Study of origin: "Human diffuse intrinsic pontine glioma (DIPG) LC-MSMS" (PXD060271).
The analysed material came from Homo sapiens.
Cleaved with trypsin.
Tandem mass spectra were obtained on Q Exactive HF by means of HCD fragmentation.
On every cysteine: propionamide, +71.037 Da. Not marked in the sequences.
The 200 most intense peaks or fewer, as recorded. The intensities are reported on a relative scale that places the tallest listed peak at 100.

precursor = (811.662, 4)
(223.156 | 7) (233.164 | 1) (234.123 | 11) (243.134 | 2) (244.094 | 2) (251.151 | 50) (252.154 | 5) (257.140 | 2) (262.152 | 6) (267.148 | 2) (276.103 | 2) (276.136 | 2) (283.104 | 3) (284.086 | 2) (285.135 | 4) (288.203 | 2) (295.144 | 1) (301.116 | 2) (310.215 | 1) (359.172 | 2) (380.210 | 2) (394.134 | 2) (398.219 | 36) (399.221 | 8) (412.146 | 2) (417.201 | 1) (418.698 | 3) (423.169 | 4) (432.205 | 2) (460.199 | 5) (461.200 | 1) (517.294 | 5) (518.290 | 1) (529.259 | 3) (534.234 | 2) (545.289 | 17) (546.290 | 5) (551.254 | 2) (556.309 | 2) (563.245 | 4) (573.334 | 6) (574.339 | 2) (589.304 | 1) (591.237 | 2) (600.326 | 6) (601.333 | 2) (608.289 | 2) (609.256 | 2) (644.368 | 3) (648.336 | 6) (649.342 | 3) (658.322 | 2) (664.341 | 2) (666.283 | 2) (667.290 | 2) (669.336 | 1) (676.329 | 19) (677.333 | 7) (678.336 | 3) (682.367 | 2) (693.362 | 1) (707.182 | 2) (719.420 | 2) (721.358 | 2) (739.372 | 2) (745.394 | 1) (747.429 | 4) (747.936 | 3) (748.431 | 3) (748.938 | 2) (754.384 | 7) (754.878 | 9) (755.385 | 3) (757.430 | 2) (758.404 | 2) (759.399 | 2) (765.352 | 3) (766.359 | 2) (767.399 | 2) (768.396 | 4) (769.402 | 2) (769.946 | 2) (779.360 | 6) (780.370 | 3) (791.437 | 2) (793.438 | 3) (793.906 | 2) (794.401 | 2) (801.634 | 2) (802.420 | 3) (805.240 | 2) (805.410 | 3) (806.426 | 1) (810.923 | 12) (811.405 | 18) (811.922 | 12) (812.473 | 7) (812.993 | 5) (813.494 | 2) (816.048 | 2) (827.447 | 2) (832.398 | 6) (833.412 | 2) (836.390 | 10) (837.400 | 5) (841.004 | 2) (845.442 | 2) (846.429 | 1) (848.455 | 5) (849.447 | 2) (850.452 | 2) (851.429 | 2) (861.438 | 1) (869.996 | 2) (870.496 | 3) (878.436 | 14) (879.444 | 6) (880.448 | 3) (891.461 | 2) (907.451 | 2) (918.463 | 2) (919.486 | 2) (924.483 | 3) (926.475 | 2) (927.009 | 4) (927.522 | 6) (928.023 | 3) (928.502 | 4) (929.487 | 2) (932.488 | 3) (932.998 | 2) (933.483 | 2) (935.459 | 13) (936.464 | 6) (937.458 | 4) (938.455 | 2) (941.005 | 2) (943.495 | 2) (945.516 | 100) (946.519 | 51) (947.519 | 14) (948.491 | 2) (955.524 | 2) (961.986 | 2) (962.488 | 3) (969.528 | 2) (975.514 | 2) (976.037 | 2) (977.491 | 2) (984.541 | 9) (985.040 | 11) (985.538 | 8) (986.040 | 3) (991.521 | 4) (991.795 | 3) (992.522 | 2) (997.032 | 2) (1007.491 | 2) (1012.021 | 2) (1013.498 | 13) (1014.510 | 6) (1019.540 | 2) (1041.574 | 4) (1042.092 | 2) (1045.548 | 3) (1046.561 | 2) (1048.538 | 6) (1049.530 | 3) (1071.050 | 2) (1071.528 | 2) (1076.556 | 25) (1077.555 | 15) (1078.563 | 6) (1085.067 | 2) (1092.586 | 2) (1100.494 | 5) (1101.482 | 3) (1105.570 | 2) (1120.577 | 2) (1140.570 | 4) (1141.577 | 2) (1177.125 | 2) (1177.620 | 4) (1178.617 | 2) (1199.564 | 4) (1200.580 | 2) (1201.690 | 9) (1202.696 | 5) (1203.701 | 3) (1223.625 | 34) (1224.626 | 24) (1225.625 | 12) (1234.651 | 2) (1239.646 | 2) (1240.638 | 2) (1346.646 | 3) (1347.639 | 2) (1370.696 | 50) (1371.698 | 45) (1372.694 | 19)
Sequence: LVAFCPFASSQVALENANAVSEGVVHEDLR - very likely
PTMs: only the fixed ones
Theoretical neutral mass: 3242.6030 Da
Bond coverage: 11 of 29
Species: Homo sapiens
Peak identities:
1140.57	y10
768.40	y6
924.48	y8
962.49	y18++ isotope
805.41	y15++
288.20	y2
1141.58	y10 isotope
769.40	y6 isotope
926.48	y17++
1007.49	b9
1239.65	y11
850.45	y7-NH3
849.45	b7
907.45	y8-NH3
961.99	y18++
739.37	y14-H2O++
669.34	y5